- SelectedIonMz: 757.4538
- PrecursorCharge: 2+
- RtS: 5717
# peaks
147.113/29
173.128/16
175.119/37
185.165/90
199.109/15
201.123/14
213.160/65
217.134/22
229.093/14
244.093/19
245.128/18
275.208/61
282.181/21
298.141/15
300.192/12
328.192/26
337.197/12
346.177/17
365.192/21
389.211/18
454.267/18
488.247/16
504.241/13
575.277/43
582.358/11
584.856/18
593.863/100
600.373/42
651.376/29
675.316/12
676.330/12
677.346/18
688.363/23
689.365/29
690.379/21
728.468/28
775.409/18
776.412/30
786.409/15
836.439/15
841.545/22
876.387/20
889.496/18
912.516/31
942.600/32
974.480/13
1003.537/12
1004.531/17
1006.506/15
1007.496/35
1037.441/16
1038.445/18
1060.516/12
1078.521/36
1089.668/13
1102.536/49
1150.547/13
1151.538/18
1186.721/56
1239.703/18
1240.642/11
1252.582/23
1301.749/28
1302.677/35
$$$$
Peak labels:
  147.113 y1
  185.165 a2
  213.160 b2
  217.134 int(PF-CO)
  245.128 int(PF)
  275.208 y2
  300.192 a3
  346.177 int(PFT)
  454.267 int(KPLD)
  582.358 y5-H2O
  584.856 y10-H2O^2
  593.863 y10^2
  600.373 y5
  651.376 y11^2
  728.468 y6
  841.545 y7
  942.600 y8
  1089.668 y9
  1186.721 y10
  1239.703 b11
  1301.749 y11
Best hit: VLDPFTIKPLDKK
ID confidence: 99%
Could also be: none
Theoretical neutral mass: 1512.8916 Da; Precursor mass error: +1.0 ppm; Intensity explained: 45%; Backbone bonds with an ion: 9 of 12; Protein match: Transketolase (Tkt, P50137); Precursor neutral mass: 1512.893 Da; Residues whose order the peaks leave open: V1-L2, P9-D11

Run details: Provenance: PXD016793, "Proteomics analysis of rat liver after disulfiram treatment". The biological material was derived from Rattus norvegicus. The sample: strain: Sprague-Dawley; material: liver; treatment: none (standard diet alone); dose: 0 mg/kg body weight; medium: standard diet; time: 12 weeks. The sample was digested using trypsin. Instrument: Q Exactive; fragmentation: HCD.